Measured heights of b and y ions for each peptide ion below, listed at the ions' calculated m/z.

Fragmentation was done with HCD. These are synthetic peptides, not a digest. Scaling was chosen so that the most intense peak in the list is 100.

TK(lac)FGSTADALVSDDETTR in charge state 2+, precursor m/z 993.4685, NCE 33
(175.119 28) "y1"
(302.171 100) "b2"
(377.214 14) "y3"
(449.239 40) "b3"
(506.257 40) "y4"
(506.261 40) "b4"
(621.284 27) "y5"
(736.311 19) "y6"
(823.343 88) "y7"
(922.411 63) "y8"
(1035.495 39) "y9"
(1106.532 69) "y10"
(1221.559 50) "y11"
(1292.596 52) "y12"
(1393.644 45) "y13"
(1480.676 31) "y14"
(1480.680 31) "b14"
(1537.698 69) "y15"
(1684.766 74) "y16"

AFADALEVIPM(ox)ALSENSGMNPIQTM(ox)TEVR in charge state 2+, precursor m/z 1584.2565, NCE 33
(175.119 48) "y1"
(219.113 31) "b2"
(274.187 46) "y2"
(290.150 24) "b3"
(405.177 50) "b4"
(476.214 42) "b5"
(504.278 35) "y4"
(589.298 55) "b6"
(651.313 28) "y5"
(718.341 87) "b7"
(752.361 27) "y6"
(817.409 100) "b8"
(1090.556 75) "y9"

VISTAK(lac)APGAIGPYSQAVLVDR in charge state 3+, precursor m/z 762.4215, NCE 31
(175.119 100) "y1"
(195.111 1) "y3²⁺"
(213.160 35) "b2"
(251.653 3) "y4²⁺"
(290.146 33) "y2"
(300.192 9) "b3"
(336.700 1) "b6²⁺"
(372.219 15) "b7²⁺"
(389.214 16) "y3"
(401.239 1) "b4"
(444.251 3) "y8²⁺"
(472.277 5) "b5"
(484.774 2) "b10²⁺"
(502.298 37) "y4"
(574.309 37) "y10²⁺"
(601.367 27) "y5"
(602.820 11) "y11²⁺"
(672.393 48) "b6"
(672.404 48) "y6"
(743.430 36) "b7"
(771.917 9) "y15²⁺"
(800.462 29) "y7"
(840.483 2) "b8"
(887.495 33) "y8"
(892.483 3) "b18²⁺"
(897.504 7) "b9"
(968.541 16) "b10"
(1050.558 16) "y9"
(1081.625 4) "b11"
(1138.647 1) "b12"
(1147.611 46) "y10"
(1204.632 32) "y11"
(1317.716 2) "y12"
(1388.753 5) "y13"
(1542.828 4) "y15"

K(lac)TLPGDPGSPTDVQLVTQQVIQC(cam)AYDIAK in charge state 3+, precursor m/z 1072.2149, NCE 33
(147.113 30) "y1"
(218.150 41) "y2"
(285.168 5) "b5²⁺"
(302.171 42) "b2"
(331.234 21) "y3"
(391.208 5) "b7²⁺"
(415.255 100) "b3"
(446.261 32) "y4"
(512.308 8) "b4"
(569.329 6) "b5"
(609.324 34) "y5"
(619.799 10) "b12²⁺"
(669.333 7) "b13²⁺"
(680.361 27) "y6"
(684.356 75) "b6"
(733.362 6) "b14²⁺"
(789.904 12) "b15²⁺"
(818.922 13) "y14²⁺"
(838.430 13) "b8"
(839.438 7) "b16²⁺"
(840.392 15) "y7"
(889.962 6) "b17²⁺"
(925.463 46) "b9"
(1022.515 8) "b10"
(1238.590 27) "b12"
(1337.658 22) "b13"
(1465.717 13) "b14"
(1578.801 7) "b15"
(1636.836 7) "y14"
(1677.869 6) "b16"

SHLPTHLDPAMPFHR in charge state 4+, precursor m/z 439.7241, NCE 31
(156.593 2) "y2²⁺"
(175.119 27) "y1"
(225.098 45) "b2"
(230.127 4) "y3²⁺"
(278.653 39) "y4²⁺"
(312.178 23) "y2"
(324.157 1) "y8³⁺"
(337.174 10) "b6²⁺"
(338.182 27) "b3"
(344.173 2) "y5²⁺"
(357.186 1) "b10³⁺"
(393.716 2) "b7²⁺"
(407.538 1) "y10³⁺"
(428.218 8) "y7²⁺"
(433.217 4) "b12³⁺"
(435.235 1) "b4"
(441.221 1) "y11³⁺"
(451.230 69) "b8²⁺"
(459.246 34) "y3"
(473.571 2) "y12³⁺"
(499.756 26) "b9²⁺"
(535.275 36) "b10²⁺"
(536.283 7) "b5"
(556.299 100) "y4"
(600.795 3) "b11²⁺"
(649.322 1) "b12²⁺"
(661.327 2) "y11²⁺"
(673.342 3) "b6"
(687.340 7) "y5"
(709.854 1) "y12²⁺"
(758.377 5) "y6"
(786.426 2) "b7"
(855.429 2) "y7"
(901.453 7) "b8"
(970.456 1) "y8"
(1069.542 4) "b10"
(1083.540 1) "y9"
(1200.583 1) "b11"